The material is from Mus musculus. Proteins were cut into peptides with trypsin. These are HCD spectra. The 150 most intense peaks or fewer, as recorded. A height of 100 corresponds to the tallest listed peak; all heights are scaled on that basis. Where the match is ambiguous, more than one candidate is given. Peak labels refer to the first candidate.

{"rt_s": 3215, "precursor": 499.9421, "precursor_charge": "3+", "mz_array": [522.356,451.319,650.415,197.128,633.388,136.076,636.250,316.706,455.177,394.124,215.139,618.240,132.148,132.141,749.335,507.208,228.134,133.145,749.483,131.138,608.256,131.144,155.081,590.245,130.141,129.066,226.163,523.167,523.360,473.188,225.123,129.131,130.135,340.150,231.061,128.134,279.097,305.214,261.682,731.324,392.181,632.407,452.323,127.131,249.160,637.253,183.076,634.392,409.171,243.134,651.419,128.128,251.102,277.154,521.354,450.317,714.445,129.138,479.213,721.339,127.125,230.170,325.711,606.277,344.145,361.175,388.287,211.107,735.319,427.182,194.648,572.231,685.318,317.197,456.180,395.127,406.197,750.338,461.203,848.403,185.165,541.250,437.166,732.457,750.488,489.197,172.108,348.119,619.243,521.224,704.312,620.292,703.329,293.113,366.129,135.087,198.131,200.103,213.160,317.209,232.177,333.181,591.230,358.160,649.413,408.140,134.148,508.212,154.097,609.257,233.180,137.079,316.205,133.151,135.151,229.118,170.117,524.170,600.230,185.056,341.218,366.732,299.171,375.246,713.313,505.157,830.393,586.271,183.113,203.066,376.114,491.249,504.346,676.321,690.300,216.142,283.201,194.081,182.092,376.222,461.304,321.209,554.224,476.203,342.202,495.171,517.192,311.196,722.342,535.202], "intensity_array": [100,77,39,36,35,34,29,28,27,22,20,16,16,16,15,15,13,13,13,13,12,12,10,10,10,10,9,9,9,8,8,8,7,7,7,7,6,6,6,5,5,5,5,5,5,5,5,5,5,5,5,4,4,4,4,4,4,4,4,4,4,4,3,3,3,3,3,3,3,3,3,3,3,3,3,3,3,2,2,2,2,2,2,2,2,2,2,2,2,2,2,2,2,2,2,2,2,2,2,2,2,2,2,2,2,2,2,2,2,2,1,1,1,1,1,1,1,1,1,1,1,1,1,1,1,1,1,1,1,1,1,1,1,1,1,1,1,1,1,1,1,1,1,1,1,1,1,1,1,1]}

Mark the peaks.
451.319 y1+ +K[TMTpro], 226.163 y1++, 522.356 y2+ +A, 261.682 y2++, 650.415 y3+ +Q, 325.711 y3++, 749.483 y4+ +V, 375.246 y4++, 243.134 b2+ +EI, 358.160 b3+ +D, 473.188 b4+ +D, 636.250 b5+ +Y, 749.335 b6+ +I, 848.403 b7+ +V, 504.346 y2-H2O+, 632.407 y3-H2O+, 633.388 y3-NH3+, 317.197 y3-NH3++, 732.457 y4-NH3+, 366.732 y4-NH3++, 225.123 b2-H2O+, 340.150 b3-H2O+, 455.177 b4-H2O+, 618.240 b5-H2O+, 731.324 b6-H2O+, 830.393 b7-H2O+, 215.139 a2+, 608.256 a5+, 721.339 a6+, 172.108 internal QA-CO, 185.165 internal IV-CO, 200.103 internal QA, 203.066 internal DD-CO, 213.160 internal IV, 228.134 internal VQ, 229.118 internal ID, 231.061 internal DD, 249.160 internal YI-CO, 251.102 internal DY-CO, 277.154 internal YI, 279.097 internal DY, 299.171 internal VQA, 341.218 internal IVQ, 344.145 internal IDD, 376.222 internal YIV, 392.181 internal DYI, 394.124 internal DDY, 491.249 internal DYIV, 507.208 internal IDDY, 136.076 imm Y, 305.214 cleaved tag, 127.125 reporter, 127.131 reporter, 128.128 reporter, 128.134 reporter, 129.131 reporter, 129.138 reporter, 130.135 reporter, 130.141 reporter, 131.138 reporter, 131.144 reporter, 132.141 reporter, 132.148 reporter, 133.145 reporter, 133.151 reporter, 134.148 reporter, 135.151 reporter, 137.079 imm Y 13C, 216.142 a2+ 13C, 395.127 internal DDY 13C, 452.323 y1+ 13C, 456.180 b4-H2O+ 13C, 508.212 internal IDDY 13C, 523.360 y2+ 13C, 609.257 a5+ 13C, 619.243 b5-H2O+ 13C, 634.392 y3-NH3+ 13C, 637.253 b5+ 13C, 651.419 y3+ 13C, 722.342 a6+ 13C, 750.338 b6+ 13C, 750.488 y4+ 13C

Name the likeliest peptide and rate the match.
EIDDYIVQAK[TMTpro] 99%

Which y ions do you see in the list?
y1, y2, y3 and y4.

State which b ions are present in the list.
b2, b3, b4, b5, b6 and b7.

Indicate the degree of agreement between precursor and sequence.
Error in ppm: -0.2 (calculated m/z 499.9422).